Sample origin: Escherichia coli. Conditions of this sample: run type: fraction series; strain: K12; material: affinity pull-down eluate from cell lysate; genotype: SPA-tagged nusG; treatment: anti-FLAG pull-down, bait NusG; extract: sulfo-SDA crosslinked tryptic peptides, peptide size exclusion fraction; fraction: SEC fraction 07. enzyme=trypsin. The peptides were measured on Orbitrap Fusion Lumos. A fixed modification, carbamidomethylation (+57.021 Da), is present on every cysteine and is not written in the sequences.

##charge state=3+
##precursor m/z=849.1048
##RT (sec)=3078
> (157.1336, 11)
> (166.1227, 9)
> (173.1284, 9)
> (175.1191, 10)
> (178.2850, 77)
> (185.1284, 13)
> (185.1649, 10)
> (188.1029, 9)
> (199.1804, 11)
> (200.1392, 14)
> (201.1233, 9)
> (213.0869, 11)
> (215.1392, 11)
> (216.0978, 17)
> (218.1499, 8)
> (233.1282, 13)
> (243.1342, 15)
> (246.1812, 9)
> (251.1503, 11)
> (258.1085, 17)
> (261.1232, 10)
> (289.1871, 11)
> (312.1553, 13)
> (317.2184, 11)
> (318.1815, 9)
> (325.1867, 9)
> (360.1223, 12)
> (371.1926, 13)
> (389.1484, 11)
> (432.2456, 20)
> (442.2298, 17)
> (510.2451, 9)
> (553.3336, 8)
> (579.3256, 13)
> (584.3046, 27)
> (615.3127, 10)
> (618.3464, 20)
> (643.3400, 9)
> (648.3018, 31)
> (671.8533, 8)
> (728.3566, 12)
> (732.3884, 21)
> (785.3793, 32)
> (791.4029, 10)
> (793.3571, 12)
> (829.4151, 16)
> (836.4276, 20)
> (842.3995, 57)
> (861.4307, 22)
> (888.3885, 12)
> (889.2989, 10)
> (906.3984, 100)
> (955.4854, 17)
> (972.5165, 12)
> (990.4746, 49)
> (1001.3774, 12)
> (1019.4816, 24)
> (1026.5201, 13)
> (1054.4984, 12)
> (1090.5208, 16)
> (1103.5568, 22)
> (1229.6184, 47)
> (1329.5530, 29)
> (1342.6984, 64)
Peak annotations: y10 at 906.3984 | b13 at 1342.6984 | y10-CH4SO at 842.3995 | b12 at 1229.6184 | y9-CH4SO at 785.3793 | y6 at 648.3018 | y6-CH4SO at 584.3046 | y11 at 1019.4816 | b5 at 442.2298 | y11-CH4SO at 955.4854 | b3 at 258.1085 | y12 at 1090.5208 | y2-H2O at 200.1392 | PDV internal at 312.1553 | b4 at 371.1926 | y12-CH4SO at 1026.5201 | y8-CH4SO at 728.3566 | PM[Oxidation]D internal at 360.1223 | y10-H2O at 888.3885 | y3 at 289.1871 | GSPM[Oxidation] internal at 389.1484 | b12^2+ at 615.3127 | y11^2+ at 510.2451 | y2-NH3 at 201.1233 | y2 at 218.1499 | b13^2+ at 671.8533
Ranked matches:
1. GAELANSFKPDVIIALGGGSPM[Oxidation]DAAK, 90%
Chemical formula: C111H181N29O37S
Monoisotopic mass: 2544.2894 Da
Intensity explained: 50%
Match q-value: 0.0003
Taxon: Escherichia coli
Precursor neutral mass: 2544.293 Da
Order not fixed by the main ion series: G1-E3, N6-V12, G17-S20, P21-D23, A25-K26